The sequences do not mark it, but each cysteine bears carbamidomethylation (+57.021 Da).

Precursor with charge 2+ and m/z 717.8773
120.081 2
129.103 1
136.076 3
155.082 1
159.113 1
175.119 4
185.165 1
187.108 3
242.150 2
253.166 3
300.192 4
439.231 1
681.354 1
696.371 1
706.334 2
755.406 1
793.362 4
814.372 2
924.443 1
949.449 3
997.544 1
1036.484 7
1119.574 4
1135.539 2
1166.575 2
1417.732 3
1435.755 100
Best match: SVLVSGVSGSMNAAR
How sure: 90%
Modifications: none
Formula: C58H103N19O21S
Calculated mass: 1433.7297 Da
Precursor mass error: +7.2 ppm
Matched intensity: 17%
Bond coverage: 7 of 14
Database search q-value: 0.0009
Source protein: Heat shock protein, putative (Tb09.160.3090, Q38F93)
Position in protein: 552-566
Organism: Trypanosoma brucei
Fragment ions: [(175.119, "y1"), (706.334, "y7"), (793.362, "y8"), (949.449, "y10"), (1036.484, "y11"), (187.108, "b2"), (300.192, "b3"), (159.113, "a2")]

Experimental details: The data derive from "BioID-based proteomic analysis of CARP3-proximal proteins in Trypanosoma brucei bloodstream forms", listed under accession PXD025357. This sample is of Trypanosoma brucei origin. The sample: material: cells; time: bloodstream form. The protease here was trypsin. These spectra were measured on Q Exactive. The peak lists were processed by MaxQuant, which moves fragments of known charge to their 1+ m/z.